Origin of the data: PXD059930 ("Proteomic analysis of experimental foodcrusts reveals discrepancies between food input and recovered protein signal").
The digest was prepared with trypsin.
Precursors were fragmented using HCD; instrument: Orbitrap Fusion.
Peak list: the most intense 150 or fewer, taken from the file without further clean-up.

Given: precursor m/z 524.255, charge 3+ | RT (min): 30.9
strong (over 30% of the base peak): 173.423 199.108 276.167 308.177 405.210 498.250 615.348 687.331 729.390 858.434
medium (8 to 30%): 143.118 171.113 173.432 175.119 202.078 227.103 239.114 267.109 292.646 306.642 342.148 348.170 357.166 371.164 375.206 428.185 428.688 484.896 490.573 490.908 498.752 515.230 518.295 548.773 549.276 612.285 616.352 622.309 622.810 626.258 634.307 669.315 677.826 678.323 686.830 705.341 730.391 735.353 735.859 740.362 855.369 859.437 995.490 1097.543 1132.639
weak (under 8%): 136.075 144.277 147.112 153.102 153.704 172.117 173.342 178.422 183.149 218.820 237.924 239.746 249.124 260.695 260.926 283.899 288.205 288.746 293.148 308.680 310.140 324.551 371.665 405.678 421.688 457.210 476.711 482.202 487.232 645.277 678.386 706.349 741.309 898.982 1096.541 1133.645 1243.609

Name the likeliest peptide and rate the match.
TPEFTHENPLETR (secure, 99%)

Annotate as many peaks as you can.
171.113: a(2) | 172.117: a(2) iso1 | 175.119: y(1) | 199.108: b(2) | 227.103: PE internal | 239.114: TH internal | 249.124: FT internal | 267.109: HE internal | 276.167: y(2) | 308.177: y(5)(2+) | 308.680: y(5)(2+) iso1 | 310.140: b(3)-18 | 357.166: b(6)(2+) | 405.210: y(3) | 421.688: b(7)(2+) | 457.210: b(4)-18 | 482.202: THEN internal | 490.573: y(12)(3+) | 490.908: y(12)(3+) iso1 | 498.250: y(8)(2+) | 498.752: y(8)(2+) iso1 | 518.295: y(4) | 548.773: y(9)(2+) | 549.276: y(9)(2+) iso1 | 615.348: y(5) | 616.352: y(5) iso1 | 622.309: y(10)(2+) | 622.810: y(10)(2+) iso1 | 677.826: y(11)-18(2+) | 678.323: y(11)-18(2+) iso1 | 686.830: y(11)(2+) | 687.331: y(11)(2+) iso1 | 729.390: y(6) | 730.391: y(6) iso1 | 735.353: y(12)(2+) | 735.859: y(12)(2+) iso1 | 858.434: y(7) | 859.437: y(7) iso1 | 995.490: y(8) | 1096.541: y(9) | 1243.609: y(10)